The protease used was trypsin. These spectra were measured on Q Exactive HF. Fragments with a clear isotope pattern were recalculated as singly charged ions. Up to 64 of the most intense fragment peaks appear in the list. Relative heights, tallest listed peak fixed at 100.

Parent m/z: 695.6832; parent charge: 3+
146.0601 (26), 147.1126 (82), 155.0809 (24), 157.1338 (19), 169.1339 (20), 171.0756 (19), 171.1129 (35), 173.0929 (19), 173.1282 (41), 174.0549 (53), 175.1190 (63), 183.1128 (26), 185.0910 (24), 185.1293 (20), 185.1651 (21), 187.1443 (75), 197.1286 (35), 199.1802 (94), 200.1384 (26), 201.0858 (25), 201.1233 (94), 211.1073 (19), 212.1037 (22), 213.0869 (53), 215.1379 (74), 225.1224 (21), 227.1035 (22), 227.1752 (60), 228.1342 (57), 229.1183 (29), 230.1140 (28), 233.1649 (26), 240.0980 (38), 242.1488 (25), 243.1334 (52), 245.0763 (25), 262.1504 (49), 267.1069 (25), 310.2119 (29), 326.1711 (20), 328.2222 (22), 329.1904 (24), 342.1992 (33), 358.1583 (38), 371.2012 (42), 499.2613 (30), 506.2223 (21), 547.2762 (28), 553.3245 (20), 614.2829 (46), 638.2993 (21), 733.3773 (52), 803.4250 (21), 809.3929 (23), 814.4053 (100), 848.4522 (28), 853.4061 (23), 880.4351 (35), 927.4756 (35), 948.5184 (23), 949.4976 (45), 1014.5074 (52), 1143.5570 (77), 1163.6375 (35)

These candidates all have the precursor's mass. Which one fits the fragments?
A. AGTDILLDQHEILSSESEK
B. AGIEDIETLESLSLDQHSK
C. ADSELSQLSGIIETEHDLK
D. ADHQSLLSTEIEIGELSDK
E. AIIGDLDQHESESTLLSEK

Choice B (AGIEDIETLESLSLDQHSK). The number of matched b and y ions is 4 for A, 9 for B, 1 for C, 1 for D and 2 for E.

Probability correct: 0.99
Labelled peaks:
m/z 814.4053: y7
m/z 147.1126: y1
m/z 1143.5570: y10
m/z 1014.5074: y9
m/z 614.2829: y5
m/z 371.2012: y3
m/z 358.1583: int IED
m/z 927.4756: y8
m/z 499.2613: y4
m/z 242.1488: b3